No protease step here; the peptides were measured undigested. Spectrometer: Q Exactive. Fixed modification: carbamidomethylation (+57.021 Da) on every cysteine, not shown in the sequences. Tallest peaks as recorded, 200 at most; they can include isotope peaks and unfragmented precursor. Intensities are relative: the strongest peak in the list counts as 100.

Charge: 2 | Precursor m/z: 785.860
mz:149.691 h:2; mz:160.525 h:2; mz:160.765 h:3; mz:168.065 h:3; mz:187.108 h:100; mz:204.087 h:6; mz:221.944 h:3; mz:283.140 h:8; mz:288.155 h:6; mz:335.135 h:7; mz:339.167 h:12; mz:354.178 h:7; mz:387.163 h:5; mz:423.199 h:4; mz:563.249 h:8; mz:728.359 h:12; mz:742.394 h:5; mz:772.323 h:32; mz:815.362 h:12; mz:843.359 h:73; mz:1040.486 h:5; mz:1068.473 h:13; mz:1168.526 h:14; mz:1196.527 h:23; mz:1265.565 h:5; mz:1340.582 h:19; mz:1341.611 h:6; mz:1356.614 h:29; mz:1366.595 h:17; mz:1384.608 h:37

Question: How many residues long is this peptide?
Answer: Number of residues: 16.

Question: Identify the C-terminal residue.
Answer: A, that is, alanine.

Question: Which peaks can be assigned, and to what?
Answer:
187.108  y2 +PA
288.155  y3 +T
728.359  y9
387.163  b3 +DDR
772.323  b6 +QQE
843.359  b7 +A
1068.473  b10 +PGA
563.249  b11 2+ +G
1196.527  b12 +A
1384.608  b14 +ST
1366.595  b14-H2O
815.362  a7
1356.614  a14
283.140  int(PGAG)
354.178  int(PGAGA)

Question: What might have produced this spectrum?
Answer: DDRQQEAPGAGASTPA
Conf.: very high, 99%
Could also be: none

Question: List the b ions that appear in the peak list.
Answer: b3, b6, b7, b10, b11, b12 and b14.